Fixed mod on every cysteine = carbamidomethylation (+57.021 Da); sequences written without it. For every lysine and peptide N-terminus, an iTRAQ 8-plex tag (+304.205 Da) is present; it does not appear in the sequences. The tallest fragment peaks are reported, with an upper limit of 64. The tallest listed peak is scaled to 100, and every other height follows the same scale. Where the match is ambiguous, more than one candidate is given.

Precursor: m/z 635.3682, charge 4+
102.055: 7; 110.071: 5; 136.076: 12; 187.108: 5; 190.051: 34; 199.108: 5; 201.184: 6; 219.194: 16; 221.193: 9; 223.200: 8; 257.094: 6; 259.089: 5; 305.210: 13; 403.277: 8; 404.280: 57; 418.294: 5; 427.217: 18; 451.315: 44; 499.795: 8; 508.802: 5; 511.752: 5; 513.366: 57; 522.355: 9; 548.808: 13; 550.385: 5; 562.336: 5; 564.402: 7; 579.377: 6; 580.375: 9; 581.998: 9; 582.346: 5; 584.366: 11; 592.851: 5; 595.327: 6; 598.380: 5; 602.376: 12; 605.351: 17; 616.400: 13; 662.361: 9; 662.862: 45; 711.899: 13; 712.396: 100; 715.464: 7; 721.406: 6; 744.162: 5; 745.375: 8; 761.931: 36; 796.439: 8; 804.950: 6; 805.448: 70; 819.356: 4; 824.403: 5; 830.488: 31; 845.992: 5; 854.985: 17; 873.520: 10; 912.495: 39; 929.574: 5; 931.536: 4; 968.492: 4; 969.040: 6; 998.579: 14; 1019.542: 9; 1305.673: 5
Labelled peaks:
451.315,y_1
548.808,y_6++
605.351,y_7++
662.862,y_8++
712.396,y_9++
761.931,y_10++
805.448,y_11++
854.985,y_12++
912.495,y_13++
969.040,y_14++
404.280,b_1
602.376,b_3
715.464,b_4
830.488,b_5
929.574,b_6
796.439,y_11-H2O++
584.366,b_3-H2O
998.579,b_7-H2O
187.108,int(VS)
199.108,int(PT)
427.217,int(PTID)
305.210,intact tag
Ranked matches:
* VPTIDVSVVDLTCRLDK (very high)
Molecular formula: C97[13C]14H192N28[15N]2O34S
Monoisotopic mass: 2537.4348 Da
Precursor error: +3.5 ppm
Intensity explained: 61%
Bond coverage: 11 of 16
Species: Phaeodactylum tricornutum
Measured neutral mass: 2537.444 Da
Order not fixed by the main ion series: P2-T3, T12-D16

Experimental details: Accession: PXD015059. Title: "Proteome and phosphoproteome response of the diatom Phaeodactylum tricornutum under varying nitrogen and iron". Taxon: Phaeodactylum tricornutum. Sample conditions: material: cells. The sample was digested using trypsin. Source instrument: LTQ Orbitrap Velos.